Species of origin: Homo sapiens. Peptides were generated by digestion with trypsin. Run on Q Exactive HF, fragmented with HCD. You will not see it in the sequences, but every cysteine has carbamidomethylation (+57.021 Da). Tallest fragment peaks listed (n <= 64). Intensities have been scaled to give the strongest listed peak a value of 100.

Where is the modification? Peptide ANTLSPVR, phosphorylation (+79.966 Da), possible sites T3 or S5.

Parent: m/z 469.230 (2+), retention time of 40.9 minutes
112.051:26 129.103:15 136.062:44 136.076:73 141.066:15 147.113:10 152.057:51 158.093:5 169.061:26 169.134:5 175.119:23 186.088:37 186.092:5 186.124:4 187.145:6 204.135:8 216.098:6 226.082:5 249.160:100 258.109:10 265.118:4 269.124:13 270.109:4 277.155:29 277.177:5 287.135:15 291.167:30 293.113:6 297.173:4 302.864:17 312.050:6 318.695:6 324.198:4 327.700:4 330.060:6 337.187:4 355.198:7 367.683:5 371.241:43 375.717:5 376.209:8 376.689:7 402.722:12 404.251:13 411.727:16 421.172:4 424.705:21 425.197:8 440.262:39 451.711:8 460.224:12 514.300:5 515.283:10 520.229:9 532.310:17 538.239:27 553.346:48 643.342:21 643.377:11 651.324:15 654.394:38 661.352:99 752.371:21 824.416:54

It sits on S5: ANTLS(+79.97)PVR. For b3 at 287.135, y4 at 538.239 and y5 at 651.324, S5 gives a match and placement on T3 gives none.

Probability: 99%
Fragment matches:
m/z 158.09: a2
m/z 169.06: b2-NH3
m/z 175.12: y1
m/z 186.09: b2
m/z 269.12: b3-H2O
m/z 270.11: b3-NH3
m/z 277.18: y5-H3PO4(2+)
m/z 287.14: b3
m/z 327.70: y6-H3PO4(2+)
m/z 367.68: y6-H2O(2+)
m/z 371.24: y3
m/z 376.69: y6(2+)
m/z 424.71: y7-H2O(2+)
m/z 425.20: y7-NH3(2+)
m/z 440.26: y4-H3PO4
m/z 460.22: precursor-H2O(2+)
m/z 520.23: y4-H2O
m/z 538.24: y4
m/z 553.35: y5-H3PO4
m/z 651.32: y5
m/z 654.39: y6-H3PO4
m/z 752.37: y6
Probable co-eluting peptide: LYEQLSGK (2+, m/z 469.25): y1 147.11, y2 204.14, b2 277.16, y3 291.17, y4 404.25, y5 532.31, y6 661.35, y7 824.42